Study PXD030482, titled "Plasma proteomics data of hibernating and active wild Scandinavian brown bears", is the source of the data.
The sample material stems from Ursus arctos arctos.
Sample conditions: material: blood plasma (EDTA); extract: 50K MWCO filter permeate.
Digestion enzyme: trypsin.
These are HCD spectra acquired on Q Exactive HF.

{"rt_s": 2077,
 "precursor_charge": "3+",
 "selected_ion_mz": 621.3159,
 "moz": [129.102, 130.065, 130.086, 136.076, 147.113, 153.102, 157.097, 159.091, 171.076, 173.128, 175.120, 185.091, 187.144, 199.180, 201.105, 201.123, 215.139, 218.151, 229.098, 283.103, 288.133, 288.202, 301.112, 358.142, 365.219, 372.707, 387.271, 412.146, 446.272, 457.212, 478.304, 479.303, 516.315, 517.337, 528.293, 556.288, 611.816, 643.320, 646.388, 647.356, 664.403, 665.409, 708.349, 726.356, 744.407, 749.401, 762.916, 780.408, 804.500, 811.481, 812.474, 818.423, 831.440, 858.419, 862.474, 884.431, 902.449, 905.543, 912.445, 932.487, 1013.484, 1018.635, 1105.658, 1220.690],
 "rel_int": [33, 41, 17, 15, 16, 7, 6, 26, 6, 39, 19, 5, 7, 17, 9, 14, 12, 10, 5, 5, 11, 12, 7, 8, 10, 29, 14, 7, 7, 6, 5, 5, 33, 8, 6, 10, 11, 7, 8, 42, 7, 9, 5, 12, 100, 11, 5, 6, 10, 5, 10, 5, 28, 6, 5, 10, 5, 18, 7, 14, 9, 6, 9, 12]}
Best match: GTFIHSTWTSPMEVLR (confident, 99%)
Molecular formula: C84H128N22O24S | Monoisotopic mass: 1860.9193 Da | Precursor error: +3.5 ppm | Backbone bonds with an ion: 10 of 15 | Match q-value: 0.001
Labelled peaks:
m/z 744.407: y6
m/z 647.356: y5
m/z 516.315: y4
m/z 372.707: y6 2+
m/z 831.440: y7
m/z 159.091: immonium W
m/z 175.120: y1
m/z 387.271: y3
m/z 932.487: y8
m/z 726.356: b7-H2O
m/z 288.202: y2
m/z 288.133: b3-H2O
m/z 556.288: b5
m/z 1013.484: b9-H2O
m/z 358.142: internal PME
m/z 643.320: b6
m/z 912.445: b8-H2O
m/z 157.097: internal SP-CO
m/z 528.293: a5
m/z 457.212: internal PMEV
m/z 185.091: internal SP
Likely also present: LLDNWDSLTSTVTKLR/3 at m/z 621.34, with y7 804.500, y8 905.543, y10 1105.658, y11 1220.690